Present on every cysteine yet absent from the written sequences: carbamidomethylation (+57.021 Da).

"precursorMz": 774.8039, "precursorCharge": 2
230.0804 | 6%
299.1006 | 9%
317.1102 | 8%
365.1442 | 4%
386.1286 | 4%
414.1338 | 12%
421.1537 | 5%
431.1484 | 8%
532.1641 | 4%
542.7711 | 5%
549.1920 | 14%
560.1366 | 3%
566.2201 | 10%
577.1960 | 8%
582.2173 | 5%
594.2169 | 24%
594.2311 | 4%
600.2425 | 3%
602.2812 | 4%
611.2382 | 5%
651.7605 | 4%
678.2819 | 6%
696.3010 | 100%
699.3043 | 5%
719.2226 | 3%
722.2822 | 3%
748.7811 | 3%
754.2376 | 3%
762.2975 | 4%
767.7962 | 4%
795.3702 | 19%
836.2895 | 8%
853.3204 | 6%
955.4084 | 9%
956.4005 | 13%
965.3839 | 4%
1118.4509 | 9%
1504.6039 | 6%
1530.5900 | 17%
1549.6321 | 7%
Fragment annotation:
696.30: y5
795.37: y6 +V
955.41: y7 +C
1118.45: y8 +Y
230.08: b2 +DN
317.11: b3 +S
431.15: b4 +N
594.22: b5 +Y
754.24: b6 +C
853.32: b7 +V
582.22: y4-NH3
678.28: y5-H2O
651.76: y10-NH3++
299.10: b3-H2O
414.13: b4-NH3
577.20: b5-NH3
836.29: b7-NH3
566.22: a5
365.14: int(SNY)
421.15: int(PCY)
Proposed peptide: DNSNYCVPCYEK - 99%
Chemical formula: C64H93N17O24S2 | Calculated mass: 1547.6021 Da | Neutral mass: 1547.593 Da | Order not fixed by the main ion series: D1-N2, P8-K12

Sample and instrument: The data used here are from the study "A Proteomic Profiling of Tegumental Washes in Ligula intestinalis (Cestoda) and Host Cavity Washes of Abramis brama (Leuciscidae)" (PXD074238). Conditions of this sample: extract: PBS wash with protease inhibitors. Digestion was done with trypsin. Measurements were performed with timsTOF Pro as the instrument.